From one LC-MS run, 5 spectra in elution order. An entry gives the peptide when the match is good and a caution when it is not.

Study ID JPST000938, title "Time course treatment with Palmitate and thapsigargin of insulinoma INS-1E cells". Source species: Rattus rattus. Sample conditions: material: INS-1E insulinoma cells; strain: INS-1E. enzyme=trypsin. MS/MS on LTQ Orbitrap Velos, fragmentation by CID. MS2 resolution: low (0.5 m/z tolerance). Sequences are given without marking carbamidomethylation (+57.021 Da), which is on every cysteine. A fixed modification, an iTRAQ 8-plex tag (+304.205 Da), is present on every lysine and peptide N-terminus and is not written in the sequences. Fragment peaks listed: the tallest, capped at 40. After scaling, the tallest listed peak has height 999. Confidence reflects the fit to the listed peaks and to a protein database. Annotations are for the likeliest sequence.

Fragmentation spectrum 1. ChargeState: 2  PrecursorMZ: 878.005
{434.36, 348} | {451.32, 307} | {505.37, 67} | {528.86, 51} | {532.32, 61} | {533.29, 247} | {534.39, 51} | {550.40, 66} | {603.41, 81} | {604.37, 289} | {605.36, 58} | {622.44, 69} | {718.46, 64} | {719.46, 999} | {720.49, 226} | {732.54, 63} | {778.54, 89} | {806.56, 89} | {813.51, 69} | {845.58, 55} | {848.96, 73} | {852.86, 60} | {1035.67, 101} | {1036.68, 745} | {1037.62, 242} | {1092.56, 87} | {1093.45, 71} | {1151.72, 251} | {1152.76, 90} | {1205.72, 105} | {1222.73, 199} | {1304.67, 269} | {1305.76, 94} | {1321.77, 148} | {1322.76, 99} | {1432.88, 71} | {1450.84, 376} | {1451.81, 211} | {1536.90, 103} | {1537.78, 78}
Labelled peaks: {"434.36": "b1", "451.32": "y1", "505.37": "a2", "532.32": "y2-18", "533.29": "b2", "534.39": "b2 iso1", "550.40": "y2", "604.37": "b3", "605.36": "b3 iso1", "719.46": "b4", "720.49": "b4 iso1", "778.54": "a5", "806.56": "b5", "1036.68": "y7", "1037.62": "y7 iso1", "1092.56": "b8", "1093.45": "b8 iso1", "1151.72": "y8", "1152.76": "y8 iso1", "1205.72": "b9 or y9-17", "1222.73": "y9", "1304.67": "b10", "1305.76": "b10 iso1", "1321.77": "y10", "1322.76": "y10 iso1"}
Best candidate: EVAN[Deamidated]STANLVK
Reliability: good, 85%
Next best: EVANSTAN[Deamidated]LVK - speculative, 15%
The site of the modification is ambiguous.

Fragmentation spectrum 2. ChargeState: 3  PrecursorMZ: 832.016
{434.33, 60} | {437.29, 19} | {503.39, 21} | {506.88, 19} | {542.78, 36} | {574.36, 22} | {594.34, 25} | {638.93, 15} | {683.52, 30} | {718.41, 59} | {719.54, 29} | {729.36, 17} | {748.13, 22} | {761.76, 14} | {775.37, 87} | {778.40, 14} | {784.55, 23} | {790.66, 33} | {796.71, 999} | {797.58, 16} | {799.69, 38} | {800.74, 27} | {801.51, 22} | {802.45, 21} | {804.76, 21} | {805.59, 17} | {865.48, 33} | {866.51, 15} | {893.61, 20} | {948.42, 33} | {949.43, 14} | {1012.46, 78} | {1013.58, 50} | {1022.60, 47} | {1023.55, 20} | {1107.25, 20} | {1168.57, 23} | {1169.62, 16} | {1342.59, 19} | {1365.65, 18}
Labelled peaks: no ion series assigned
Best candidate: no peptide assigned

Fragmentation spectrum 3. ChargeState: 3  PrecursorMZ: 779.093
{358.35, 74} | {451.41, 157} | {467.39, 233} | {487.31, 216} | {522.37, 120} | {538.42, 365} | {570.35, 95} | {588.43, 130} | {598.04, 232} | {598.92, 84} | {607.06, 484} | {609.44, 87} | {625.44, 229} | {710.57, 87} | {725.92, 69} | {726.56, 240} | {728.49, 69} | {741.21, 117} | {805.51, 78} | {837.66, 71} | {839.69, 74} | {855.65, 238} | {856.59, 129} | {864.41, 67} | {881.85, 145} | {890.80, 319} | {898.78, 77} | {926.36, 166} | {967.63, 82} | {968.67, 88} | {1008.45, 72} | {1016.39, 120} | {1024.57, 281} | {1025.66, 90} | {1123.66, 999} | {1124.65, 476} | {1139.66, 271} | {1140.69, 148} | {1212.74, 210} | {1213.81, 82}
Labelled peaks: no ion series assigned
Best candidate: no peptide assigned

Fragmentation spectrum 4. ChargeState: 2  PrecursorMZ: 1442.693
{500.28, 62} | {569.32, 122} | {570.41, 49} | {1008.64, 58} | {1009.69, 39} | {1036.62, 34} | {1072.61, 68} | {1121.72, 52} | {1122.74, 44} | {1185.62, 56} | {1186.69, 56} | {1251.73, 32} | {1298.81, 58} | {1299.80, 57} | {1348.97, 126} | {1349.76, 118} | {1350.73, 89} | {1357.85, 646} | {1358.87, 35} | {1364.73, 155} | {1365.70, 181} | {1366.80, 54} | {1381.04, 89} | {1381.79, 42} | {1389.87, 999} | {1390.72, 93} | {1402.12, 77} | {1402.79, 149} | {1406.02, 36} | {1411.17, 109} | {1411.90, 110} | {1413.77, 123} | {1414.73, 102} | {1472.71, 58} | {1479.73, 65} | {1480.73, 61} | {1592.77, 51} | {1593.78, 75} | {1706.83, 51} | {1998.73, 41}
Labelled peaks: no ion series assigned
Best candidate: no peptide assigned

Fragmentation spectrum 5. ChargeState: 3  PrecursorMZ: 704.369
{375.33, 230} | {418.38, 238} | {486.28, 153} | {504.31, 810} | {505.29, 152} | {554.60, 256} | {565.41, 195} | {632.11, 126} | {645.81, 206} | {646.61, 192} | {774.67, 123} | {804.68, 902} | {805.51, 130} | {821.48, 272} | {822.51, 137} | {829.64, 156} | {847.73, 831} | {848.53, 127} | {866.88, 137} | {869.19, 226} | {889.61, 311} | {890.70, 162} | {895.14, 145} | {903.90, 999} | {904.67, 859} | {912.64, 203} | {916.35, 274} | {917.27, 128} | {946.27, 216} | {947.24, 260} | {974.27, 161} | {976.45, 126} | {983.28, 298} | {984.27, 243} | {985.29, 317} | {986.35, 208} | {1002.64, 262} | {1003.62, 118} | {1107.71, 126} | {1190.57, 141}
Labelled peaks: {"375.33": "y3", "418.38": "b1", "504.31": "y4", "505.29": "y4 iso1", "565.41": "b2", "645.81": "b9^2", "804.68": "b12^2", "821.48": "y7", "822.51": "y7 iso1", "847.73": "y15^2", "869.19": "b13^2", "912.64": "b14^2"}
Best candidate: LFIGGLSFETTDESLR and a sodium ion in place of a proton (+21.982 Da), position not fixed by the fragments
Reliability: tentative, 40%